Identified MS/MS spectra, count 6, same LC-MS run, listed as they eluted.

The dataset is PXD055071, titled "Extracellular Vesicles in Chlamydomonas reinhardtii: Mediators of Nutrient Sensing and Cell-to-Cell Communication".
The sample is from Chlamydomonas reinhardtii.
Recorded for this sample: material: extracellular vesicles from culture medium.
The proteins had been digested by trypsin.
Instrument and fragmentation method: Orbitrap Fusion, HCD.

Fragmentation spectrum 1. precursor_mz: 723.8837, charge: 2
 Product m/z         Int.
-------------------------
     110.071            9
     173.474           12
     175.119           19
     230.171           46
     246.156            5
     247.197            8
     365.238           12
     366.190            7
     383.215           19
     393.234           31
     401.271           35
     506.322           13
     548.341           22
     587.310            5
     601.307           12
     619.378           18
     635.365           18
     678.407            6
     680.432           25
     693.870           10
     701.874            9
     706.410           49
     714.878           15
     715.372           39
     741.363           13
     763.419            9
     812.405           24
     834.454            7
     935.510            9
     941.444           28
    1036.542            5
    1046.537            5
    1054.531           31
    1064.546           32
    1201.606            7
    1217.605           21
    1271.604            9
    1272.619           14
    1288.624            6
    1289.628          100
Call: [TMT6plex]-YIEAGATEHAR (very high, 99%)
Precursor neutral mass: 1445.753 Da
Assigned peaks: 230.171 [intact tag], 715.372 [precursor-NH3²⁺], 1064.546 [b_8], 1054.531 [y_10], 393.234 [b_1], 941.444 [y_9], 812.405 [y_8], 383.215 [y_3], 175.119 [y_1], 635.365 [b_3], 714.878 [precursor-H2O²⁺], 506.322 [b_2], 741.363 [y_7], 601.307 [b_9²⁺], 365.238 [a_1], 935.510 [b_7], 110.071 [H immonium], 763.419 [b_5], 834.454 [b_6], 366.190 [y_3-NH3], 1201.606 [b_9], 246.156 [y_2], 1046.537 [b_8-H2O]

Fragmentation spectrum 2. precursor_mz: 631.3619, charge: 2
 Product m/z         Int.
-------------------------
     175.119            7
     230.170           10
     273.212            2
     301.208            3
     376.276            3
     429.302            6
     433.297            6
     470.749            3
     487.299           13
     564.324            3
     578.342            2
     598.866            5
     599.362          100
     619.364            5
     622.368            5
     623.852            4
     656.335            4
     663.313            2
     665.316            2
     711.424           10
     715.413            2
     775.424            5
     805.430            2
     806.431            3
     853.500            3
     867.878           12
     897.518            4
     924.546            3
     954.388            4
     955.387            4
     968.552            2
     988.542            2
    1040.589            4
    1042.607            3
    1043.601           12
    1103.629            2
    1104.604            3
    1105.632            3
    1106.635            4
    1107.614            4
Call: [TMT6plex]-AM[Oxidation]VLDAAAVR (high, 90%)
Precursor neutral mass: 1260.709 Da
Assigned peaks: 599.362 [precursor-CH4SO²⁺], 487.299 [y_5], 230.170 [intact tag], 711.424 [b_5-CH4SO], 175.119 [y_1], 775.424 [b_5], 897.518 [y_9-CH4SO], 301.208 [b_1], 853.500 [b_7-CH4SO], 988.542 [b_8], 273.212 [a_1], 715.413 [y_7]

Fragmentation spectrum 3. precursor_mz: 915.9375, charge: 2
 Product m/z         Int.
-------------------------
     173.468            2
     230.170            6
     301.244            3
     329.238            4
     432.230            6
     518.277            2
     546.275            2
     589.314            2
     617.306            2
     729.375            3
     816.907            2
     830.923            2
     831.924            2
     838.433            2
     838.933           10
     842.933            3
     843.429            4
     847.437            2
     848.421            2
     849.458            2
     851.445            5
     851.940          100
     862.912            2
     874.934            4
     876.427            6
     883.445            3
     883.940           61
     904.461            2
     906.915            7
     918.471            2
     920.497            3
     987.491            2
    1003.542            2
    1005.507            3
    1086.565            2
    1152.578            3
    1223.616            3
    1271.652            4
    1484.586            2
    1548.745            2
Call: [TMT6plex]-SDNAM[Oxidation]M[Oxidation]AALAAAGYGR (high, 90%)
Precursor neutral mass: 1829.860 Da
Assigned peaks: 883.940 [precursor-CH4SO²⁺], 432.230 [b_2], 230.170 [intact tag], 920.497 [y_10], 617.306 [b_4], 518.277 [a_3], 849.458 [y_9], 546.275 [b_3], 589.314 [a_4]

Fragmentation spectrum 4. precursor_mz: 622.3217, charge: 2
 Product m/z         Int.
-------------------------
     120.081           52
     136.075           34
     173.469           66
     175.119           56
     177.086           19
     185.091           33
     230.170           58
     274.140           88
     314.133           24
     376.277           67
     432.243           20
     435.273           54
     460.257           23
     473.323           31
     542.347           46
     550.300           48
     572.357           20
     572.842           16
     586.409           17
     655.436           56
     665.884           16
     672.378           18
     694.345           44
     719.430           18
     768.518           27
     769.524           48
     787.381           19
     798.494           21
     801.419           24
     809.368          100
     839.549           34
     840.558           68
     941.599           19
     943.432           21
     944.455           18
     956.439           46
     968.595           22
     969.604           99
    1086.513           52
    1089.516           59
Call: [TMT6plex]-AMFDDFLR (very high, 99%)
Precursor neutral mass: 1242.629 Da
Assigned peaks: 809.368 [b_5], 230.170 [intact tag], 175.119 [y_1], 435.273 [y_3], 120.081 [F immonium], 550.300 [y_4], 956.439 [b_6], 694.345 [b_4], 943.432 [y_7], 432.243 [b_2]

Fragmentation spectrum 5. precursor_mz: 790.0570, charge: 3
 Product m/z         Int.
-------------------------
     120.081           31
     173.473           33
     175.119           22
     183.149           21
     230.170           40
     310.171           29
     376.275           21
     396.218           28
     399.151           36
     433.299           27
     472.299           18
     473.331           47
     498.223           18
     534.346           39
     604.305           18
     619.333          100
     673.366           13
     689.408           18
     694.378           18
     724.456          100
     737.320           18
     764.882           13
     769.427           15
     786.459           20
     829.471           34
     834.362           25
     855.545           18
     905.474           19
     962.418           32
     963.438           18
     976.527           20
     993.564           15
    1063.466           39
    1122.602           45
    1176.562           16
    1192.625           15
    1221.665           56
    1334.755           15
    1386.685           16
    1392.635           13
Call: [TMT6plex]-ELM[Oxidation]PLFTDLTQDDQDSVR (very high, 99%)
Precursor neutral mass: 2367.149 Da
Assigned peaks: 619.333 [b_3], 230.170 [intact tag], 1063.466 [y_9], 829.471 [b_5], 962.418 [y_8], 120.081 [F immonium], 834.362 [y_7], 175.119 [y_1], 976.527 [b_6], 604.305 [y_5], 472.299 [b_2], 1176.562 [y_10], 1192.625 [b_8], 1392.635 [y_12]

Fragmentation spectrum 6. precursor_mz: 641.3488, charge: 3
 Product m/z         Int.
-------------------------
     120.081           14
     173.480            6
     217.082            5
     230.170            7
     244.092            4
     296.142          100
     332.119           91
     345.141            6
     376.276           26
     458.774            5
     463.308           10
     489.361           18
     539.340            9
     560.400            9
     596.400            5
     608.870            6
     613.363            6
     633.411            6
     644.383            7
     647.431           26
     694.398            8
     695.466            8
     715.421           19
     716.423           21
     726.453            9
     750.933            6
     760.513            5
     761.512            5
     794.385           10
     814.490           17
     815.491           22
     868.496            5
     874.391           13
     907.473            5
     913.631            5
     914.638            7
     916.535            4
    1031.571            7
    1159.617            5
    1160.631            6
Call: [TMT6plex]-DAYSQLFTEVYK[TMT6plex] (high, 90%)
Precursor neutral mass: 1921.025 Da
Assigned peaks: 376.276 [y_1], 120.081 [F immonium], 794.385 [b_5], 539.340 [y_2], 230.170 [intact tag], 868.496 [y_5], 907.473 [b_6]